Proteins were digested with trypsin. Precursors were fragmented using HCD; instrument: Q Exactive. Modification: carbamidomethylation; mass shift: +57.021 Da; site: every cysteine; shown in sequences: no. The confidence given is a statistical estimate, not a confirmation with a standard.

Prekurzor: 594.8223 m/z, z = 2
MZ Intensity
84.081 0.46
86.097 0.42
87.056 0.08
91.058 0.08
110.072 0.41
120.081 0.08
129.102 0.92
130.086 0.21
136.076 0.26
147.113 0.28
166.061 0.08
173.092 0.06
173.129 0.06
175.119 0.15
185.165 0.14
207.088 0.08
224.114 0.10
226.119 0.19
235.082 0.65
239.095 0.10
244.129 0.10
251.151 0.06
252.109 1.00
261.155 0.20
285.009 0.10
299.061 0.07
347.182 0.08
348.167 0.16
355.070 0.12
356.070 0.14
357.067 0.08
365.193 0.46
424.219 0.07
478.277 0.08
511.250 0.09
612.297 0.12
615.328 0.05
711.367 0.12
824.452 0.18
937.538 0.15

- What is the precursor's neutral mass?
  The expression (m/z − 1.00728) × 2 evaluates to 1187.630 Da.

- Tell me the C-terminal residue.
  K (lysine).

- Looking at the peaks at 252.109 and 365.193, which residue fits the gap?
  The gap amounts to 113.084; the matching residue is leucine or isoleucine (L/I) at residue mass 113.084.

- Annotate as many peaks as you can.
  84.08 [imm. K-NH3]; 86.10 [imm. L/I]; 87.06 [a1]; 110.07 [imm. H]; 129.10 [y1-H2O]; 130.09 [y1-NH3]; 136.08 [imm. Y]; 147.11 [y1]; 224.11 [a2]; 235.08 [b2-NH3]; 244.13 [y2-NH3]; 251.15 [int(HL)]; 252.11 [b2]; 261.16 [y2]; 347.18 [b3-H2O]; 348.17 [b3-NH3]; 365.19 [b3]; 424.22 [y3]; 478.28 [b4]; 511.25 [y4]; 612.30 [y5]; 711.37 [y6]; 824.45 [y7]; 937.54 [y8]

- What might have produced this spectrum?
  NHLIVTSYNK [confident, 99%]

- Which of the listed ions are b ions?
  b2, b3 and b4.

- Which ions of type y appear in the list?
  y1, y2, y3, y4, y5, y6, y7 and y8.